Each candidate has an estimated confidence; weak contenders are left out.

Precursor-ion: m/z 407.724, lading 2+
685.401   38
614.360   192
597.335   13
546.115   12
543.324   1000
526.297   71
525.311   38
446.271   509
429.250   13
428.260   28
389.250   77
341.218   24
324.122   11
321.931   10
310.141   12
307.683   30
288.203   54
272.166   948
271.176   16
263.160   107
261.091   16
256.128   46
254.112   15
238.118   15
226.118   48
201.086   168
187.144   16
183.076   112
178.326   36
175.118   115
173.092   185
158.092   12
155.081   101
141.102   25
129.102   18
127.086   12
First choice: EAAPGTIR, very high, 99%
Modifications: none
Matched intensity: 95%
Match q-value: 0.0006
From protein: Nucleoside diphosphate kinase, mitochondrial (NME4, O00746)
Position in protein: 131-138
Organism: Homo sapiens
Observed mass: 813.433 Da
Residues whose order the peaks leave open: none
Labelled peaks: internal PG-CO at 127.086 | internal PG at 155.081 | y1-NH3 at 158.092 | a2 at 173.092 | y1 at 175.118 | b2-H2O at 183.076 | b2 at 201.086 | internal APG at 226.118 | internal PGT-H2O at 238.118 | b3-H2O at 254.112 | internal PGT at 256.128 | y5-H2O²⁺ at 263.160 | y2-NH3 at 271.176 | y5²⁺ at 272.166 | y2 at 288.203 | y6²⁺ at 307.683 | y3 at 389.250 | y4-H2O at 428.260 | y4 at 446.271 | y5-H2O at 525.311 | y5-NH3 at 526.297 | y5 at 543.324 | y6-NH3 at 597.335 | y6 at 614.360 | y7 at 685.401

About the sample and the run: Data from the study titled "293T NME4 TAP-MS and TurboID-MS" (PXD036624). Species of origin: Homo sapiens. The proteins had been digested by trypsin. Instrument used: Q Exactive HF. Fragmentation used: HCD.